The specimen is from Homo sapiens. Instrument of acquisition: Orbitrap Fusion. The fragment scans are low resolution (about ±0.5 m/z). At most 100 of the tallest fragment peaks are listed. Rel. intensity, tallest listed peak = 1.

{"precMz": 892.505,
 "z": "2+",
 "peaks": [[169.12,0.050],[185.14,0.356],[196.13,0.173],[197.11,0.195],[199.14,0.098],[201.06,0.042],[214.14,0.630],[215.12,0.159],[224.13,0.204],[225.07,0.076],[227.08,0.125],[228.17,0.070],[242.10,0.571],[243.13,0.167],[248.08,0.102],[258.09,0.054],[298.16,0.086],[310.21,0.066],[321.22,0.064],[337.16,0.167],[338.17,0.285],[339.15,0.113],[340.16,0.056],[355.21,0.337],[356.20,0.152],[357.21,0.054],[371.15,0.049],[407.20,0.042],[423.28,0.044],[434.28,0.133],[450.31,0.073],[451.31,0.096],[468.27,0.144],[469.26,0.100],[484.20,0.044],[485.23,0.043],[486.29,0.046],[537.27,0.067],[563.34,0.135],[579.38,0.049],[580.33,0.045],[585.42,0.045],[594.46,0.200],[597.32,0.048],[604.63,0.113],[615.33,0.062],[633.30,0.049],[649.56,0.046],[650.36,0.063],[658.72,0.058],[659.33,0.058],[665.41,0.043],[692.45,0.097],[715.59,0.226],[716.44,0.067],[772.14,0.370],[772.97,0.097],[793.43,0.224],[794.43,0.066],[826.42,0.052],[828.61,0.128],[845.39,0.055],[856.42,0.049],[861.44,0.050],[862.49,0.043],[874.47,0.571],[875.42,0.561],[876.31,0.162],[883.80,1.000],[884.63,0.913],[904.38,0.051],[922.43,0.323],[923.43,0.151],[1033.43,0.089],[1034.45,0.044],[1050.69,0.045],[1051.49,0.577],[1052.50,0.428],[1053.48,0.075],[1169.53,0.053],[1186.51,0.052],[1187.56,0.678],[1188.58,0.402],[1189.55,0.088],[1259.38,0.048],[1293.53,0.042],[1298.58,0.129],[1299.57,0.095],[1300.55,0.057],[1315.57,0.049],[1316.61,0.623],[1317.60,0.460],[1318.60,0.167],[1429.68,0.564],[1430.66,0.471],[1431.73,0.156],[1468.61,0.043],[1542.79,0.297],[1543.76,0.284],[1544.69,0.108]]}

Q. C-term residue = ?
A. Arginine [R].

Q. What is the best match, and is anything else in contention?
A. QIILEK[Label:13C(6)15N(2)]EETEELK[Label:13C(6)15N(2)]R[Label:13C(6)15N(4)], probability 99%

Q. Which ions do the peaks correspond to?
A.
185.14,y1+
321.22,y2+
434.28,y3+
563.34,y4+
692.45,y5+
793.43,y6+
922.43,y7+
1051.49,y8+
1187.56,y9+
594.46,y9++
1316.61,y10+
658.72,y10++
1429.68,y11+
1542.79,y12+
772.14,y12++
828.61,y13++
242.10,b2+
355.21,b3+
468.27,b4+
597.32,b5+
862.49,b7+
904.38,y7-H2O+
1033.43,y8-H2O+
1169.53,y9-H2O+
1298.58,y10-H2O+
224.13,b2-H2O+
337.16,b3-H2O+
338.17,b3-NH3+
450.31,b4-H2O+
451.31,b4-NH3+
579.38,b5-H2O+
845.39,b7-NH3+
214.14,a2+
715.59,y11++ or b6-H2O+
883.80,parent-H2O++
794.43,y6+ isotope
923.43,y7+ isotope
1052.50,y8+ isotope
1188.58,y9+ isotope
1317.60,y10+ isotope
1430.66,y11+ isotope
1543.76,y12+ isotope